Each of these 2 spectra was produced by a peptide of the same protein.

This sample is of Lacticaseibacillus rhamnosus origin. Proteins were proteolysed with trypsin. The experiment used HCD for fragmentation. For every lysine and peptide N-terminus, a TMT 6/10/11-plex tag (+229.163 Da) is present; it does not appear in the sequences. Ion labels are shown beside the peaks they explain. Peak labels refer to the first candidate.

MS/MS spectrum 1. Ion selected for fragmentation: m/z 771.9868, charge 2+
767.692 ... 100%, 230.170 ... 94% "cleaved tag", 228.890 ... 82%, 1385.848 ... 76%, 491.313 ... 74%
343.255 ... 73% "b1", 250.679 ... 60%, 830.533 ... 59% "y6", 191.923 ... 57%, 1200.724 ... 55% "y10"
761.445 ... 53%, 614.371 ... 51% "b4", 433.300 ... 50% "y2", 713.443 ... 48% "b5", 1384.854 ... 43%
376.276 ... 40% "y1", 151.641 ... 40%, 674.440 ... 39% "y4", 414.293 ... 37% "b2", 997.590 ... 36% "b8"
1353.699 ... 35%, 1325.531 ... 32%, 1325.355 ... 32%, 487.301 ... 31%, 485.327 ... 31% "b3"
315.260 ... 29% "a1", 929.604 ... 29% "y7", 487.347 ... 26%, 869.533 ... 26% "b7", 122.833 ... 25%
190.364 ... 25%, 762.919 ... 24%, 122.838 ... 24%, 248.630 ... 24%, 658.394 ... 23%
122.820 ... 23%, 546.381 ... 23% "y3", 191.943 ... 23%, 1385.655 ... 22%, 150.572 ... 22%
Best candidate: IAAEVGVQLGK, 99%

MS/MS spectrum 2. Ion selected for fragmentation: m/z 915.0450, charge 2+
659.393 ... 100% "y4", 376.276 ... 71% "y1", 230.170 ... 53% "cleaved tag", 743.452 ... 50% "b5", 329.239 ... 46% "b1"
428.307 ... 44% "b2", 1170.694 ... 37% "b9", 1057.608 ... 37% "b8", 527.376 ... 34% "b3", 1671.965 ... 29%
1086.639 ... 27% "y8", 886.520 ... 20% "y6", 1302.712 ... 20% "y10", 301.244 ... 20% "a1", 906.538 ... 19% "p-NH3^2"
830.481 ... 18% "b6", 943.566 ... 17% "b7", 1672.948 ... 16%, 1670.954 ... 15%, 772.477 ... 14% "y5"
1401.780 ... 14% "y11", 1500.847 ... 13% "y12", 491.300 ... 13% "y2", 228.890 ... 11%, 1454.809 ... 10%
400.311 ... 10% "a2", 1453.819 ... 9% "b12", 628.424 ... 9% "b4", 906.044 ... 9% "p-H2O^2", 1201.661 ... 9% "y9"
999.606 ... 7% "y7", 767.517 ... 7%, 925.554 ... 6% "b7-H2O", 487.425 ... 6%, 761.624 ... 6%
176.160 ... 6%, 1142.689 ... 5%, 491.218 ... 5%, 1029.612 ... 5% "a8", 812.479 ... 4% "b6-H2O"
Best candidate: VVVTDSINLPADK, 99%

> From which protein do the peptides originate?
Ribose-phosphate pyrophosphokinase (prs, A0A0D6U4Z4).

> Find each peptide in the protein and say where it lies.
IAAEVGVQLGK (25-35), VVVTDSINLPADK (275-287).

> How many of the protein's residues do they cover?
7% of the protein: 24 of 324 residues.